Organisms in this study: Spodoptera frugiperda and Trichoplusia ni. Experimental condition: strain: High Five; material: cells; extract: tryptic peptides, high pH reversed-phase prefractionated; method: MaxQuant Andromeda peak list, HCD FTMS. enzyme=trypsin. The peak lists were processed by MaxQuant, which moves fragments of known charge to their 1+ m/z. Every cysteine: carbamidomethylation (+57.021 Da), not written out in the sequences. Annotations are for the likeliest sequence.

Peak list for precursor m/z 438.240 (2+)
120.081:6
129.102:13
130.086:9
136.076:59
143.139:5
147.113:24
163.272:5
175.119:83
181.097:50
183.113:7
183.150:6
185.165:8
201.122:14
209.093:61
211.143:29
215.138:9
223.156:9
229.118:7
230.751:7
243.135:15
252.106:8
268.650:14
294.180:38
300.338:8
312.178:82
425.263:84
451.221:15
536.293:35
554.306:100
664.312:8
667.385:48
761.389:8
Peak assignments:
  175.119 y1+ +R
  312.178 y2+ +H
  425.263 y3+ +I
  554.306 y4+ +E
  667.385 y5+ +I
  209.093 b2+ +[Gln->pyro-Glu]-QP
  451.221 b4+ +IE
  536.293 y4-H2O+
  268.650 y4-H2O++
  181.097 a2+
  294.180 a3+
  183.150 int PI-CO
  211.143 int PI
  215.138 int IE-CO
  243.135 int IE
First choice: [Gln->pyro-Glu]-QPIEIHR
Confidence: 99%
Modified residues: cyclisation to pyroglutamate on the N-terminus
Calculated monoisotopic mass: 874.4661 Da
Share of listed intensity explained: 77%
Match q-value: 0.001
Taxon: Trichoplusia ni